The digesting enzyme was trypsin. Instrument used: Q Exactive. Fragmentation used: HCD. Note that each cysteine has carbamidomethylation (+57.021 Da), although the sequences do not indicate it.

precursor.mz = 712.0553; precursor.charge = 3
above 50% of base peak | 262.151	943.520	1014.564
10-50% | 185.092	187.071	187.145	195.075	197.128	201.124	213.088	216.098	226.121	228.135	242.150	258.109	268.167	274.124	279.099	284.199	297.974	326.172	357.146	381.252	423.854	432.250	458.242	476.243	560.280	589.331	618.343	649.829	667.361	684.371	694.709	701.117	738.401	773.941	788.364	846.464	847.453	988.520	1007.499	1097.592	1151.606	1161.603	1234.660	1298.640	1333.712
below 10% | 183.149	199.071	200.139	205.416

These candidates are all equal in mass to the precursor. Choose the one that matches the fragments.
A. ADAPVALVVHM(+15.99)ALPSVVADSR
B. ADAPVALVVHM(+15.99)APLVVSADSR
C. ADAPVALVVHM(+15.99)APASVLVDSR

The answer is ADAPVALVVHM(+15.99)APASVLVDSR, option C.

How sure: secure, 99%
Marked peaks: {"187.07": "b(2)", "258.11": "b(3)", "262.15": "y(2)", "268.17": "int(APV)", "284.20": "int(VAL)", "381.25": "int(PVAL)", "458.24": "y(4)-H2O", "476.24": "y(4)", "589.33": "y(5)", "649.83": "y(12)^2+", "846.46": "y(8)", "943.52": "y(9)", "1014.56": "y(10)", "1097.59": "y(11)-CH4SO", "1161.60": "y(11)", "1234.66": "y(12)-CH4SO", "1298.64": "y(12)"}